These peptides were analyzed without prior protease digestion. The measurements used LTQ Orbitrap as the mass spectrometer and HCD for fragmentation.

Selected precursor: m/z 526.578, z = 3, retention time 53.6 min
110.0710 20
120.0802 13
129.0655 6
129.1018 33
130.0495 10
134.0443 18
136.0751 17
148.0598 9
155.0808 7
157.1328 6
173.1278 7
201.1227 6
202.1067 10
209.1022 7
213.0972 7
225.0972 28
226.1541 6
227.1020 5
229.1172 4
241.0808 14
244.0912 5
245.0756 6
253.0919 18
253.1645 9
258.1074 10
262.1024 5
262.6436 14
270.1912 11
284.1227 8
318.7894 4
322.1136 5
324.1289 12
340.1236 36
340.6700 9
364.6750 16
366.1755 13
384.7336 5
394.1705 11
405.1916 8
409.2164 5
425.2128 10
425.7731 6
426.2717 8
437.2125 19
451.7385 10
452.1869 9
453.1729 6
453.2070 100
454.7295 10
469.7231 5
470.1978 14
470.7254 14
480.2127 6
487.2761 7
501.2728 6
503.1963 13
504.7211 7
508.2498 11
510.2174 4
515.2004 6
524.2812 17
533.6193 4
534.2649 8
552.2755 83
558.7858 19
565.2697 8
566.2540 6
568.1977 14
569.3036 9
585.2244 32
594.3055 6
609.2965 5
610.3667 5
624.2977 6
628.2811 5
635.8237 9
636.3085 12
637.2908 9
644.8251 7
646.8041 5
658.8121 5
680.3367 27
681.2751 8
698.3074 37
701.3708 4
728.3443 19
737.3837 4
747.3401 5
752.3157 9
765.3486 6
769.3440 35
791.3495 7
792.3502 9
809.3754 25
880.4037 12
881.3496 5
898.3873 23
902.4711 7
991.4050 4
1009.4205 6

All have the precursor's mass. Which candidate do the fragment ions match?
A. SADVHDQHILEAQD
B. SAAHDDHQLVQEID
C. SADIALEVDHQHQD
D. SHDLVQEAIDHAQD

Select D (SHDLVQEAIDHAQD). Matched ions (b and y): 4 for A, 1 for B, 3 for C and 17 for D.

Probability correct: 0.99
Peak labels: 453.2070 b4, 552.2755 b5, 698.3074 y6, 340.1236 b3, 769.3440 y7, 585.2244 y5, 225.0972 b2, 680.3367 b6, 809.3754 b7, 898.3873 y8, 110.0710 immonium H, 437.2125 int AIDH, 134.0443 y1, 253.0919 int HD, 524.2812 a5, 470.1978 y4, 568.1977 y5-NH3, 366.1755 int HDL, 324.1289 int DHA, 880.4037 b8, 425.2128 a4, 258.1074 int QE, 452.1869 y4-H2O, 340.6700 b6++, 752.3157 y7-NH3, 792.3502 b7-NH3, 534.2649 b5-H2O, 405.1916 b7++, 681.2751 y6-NH3, 209.1022 int HA, 504.7211 y9-H2O++, 201.1227 int DL-CO, 1009.4205 y9-NH3, 453.1729 y4-NH3, 245.0756 y2-NH3, 262.1024 y2, 244.0912 y2-H2O, 322.1136 b3-H2O, 658.8121 b12++, 229.1172 int DL